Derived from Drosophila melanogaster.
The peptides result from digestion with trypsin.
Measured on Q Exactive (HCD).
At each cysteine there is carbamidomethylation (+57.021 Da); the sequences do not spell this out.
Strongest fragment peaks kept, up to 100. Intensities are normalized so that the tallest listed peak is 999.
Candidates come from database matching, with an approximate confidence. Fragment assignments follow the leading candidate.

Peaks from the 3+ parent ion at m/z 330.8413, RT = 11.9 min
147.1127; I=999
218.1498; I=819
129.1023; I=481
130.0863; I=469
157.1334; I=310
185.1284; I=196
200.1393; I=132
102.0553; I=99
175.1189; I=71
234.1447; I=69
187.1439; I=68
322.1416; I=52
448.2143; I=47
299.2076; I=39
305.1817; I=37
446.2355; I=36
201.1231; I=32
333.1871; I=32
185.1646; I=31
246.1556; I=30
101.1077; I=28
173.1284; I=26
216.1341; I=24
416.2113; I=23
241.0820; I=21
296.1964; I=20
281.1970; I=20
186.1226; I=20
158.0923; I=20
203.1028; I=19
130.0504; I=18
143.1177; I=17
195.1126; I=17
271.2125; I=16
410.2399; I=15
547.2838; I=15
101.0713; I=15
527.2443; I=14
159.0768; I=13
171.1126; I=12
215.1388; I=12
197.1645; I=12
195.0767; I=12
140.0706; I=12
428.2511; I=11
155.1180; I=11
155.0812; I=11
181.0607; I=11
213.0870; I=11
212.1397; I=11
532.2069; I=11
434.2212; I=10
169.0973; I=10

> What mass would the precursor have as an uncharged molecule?
It is 989.502 Da, since (m/z − 1.00728) × 3 gives that value.

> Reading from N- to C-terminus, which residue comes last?
That is lysine (K).

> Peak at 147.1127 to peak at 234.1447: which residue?
Measured gap 87.0320 versus residue mass 87.0320: a match to serine (S).

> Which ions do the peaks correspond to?
  101.11 a(1)
  102.06 immonium E
  129.10 y(1)-H2O
  130.09 y(1)-NH3
  147.11 y(1)
  169.10 b(2)-NH3
  186.12 b(2)
  216.13 y(2)-H2O
  234.14 y(2)
  271.21 a(3)
  281.20 b(3)-H2O
  299.21 b(3)
  305.18 y(3)
  410.24 b(4)-H2O
  416.21 y(4)-H2O
  428.25 b(4)
  434.22 y(4)

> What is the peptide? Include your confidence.
KGIEEEASK
Est. probability: 99%

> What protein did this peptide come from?
Large ribosomal subunit protein eL24 (RpL24, Q9VJY6), residues 61 to 69.